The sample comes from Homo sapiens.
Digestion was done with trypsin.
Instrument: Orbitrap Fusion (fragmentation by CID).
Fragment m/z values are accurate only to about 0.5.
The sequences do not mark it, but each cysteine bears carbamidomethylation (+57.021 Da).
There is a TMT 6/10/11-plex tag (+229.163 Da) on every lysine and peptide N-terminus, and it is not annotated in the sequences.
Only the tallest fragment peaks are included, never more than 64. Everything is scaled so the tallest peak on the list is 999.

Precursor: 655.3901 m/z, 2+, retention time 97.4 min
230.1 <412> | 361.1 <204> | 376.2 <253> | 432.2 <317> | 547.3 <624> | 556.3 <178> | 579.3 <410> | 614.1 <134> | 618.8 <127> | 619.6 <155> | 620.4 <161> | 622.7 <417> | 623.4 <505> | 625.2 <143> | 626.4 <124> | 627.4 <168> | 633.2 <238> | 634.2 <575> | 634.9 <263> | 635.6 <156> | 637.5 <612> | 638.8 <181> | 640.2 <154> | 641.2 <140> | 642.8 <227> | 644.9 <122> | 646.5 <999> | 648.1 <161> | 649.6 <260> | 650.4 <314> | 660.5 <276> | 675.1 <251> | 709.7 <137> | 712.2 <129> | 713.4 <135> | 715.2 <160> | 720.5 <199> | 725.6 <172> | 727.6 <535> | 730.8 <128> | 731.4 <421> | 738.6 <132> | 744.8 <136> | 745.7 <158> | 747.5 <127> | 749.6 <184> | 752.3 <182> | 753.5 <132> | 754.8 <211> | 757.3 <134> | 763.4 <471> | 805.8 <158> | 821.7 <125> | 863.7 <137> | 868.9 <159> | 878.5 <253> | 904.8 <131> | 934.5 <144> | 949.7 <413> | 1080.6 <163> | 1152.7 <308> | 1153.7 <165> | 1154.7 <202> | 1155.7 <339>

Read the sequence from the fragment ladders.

Precursor m/z 655.3901, charge 2+, neutral mass 1308.766 Da.

y ladder, read from the C-terminal end, beginning with water plus a proton (19.018):
y1 376.2: +357.2 = K(+229.16)
y3 547.3: +171.1 = perhaps G + N (order unknown)
y4 660.5: +113.2 = L/I
y5 731.4: +70.9 = A
y6 878.5: +147.1 = F
y7 949.7: +71.2 = A
Remaining mass between the last y ion and MH+: 360.1 = M with the terminal +229.16

b series, read from the N-terminus, beginning at a proton (1.007):
b1 361.1: +360.1 = M with the terminal +229.16
b2 432.2: +71.1 = A
b3 579.3: +147.1 = F
b4 650.4: +71.1 = A
b5 763.4: +113.0 = L/I
b7 934.5: +171.1 = perhaps G + N (order unknown)
From the last b ion up to MH+ less water: 357.3 = K(+229.16)

Together the steps give MAFAL{171.1}K, with each open stretch written as its mass. L is written for L/I.

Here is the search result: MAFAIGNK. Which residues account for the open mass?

The gap of 171.1 is GN, calculated 171.064.
Whole peptide: calculated 1308.763 Da, measured 1308.766.

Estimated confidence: 0.99
What each peak is: 361.1 is b1, 376.2 is y1, 432.2 is b2, 547.3 is y3, 579.3 is b3, 646.5 is precursor-H2O 2+, 650.4 is b4, 660.5 is y4, 731.4 is y5, 763.4 is b5, 878.5 is y6, 934.5 is b7, 949.7 is y7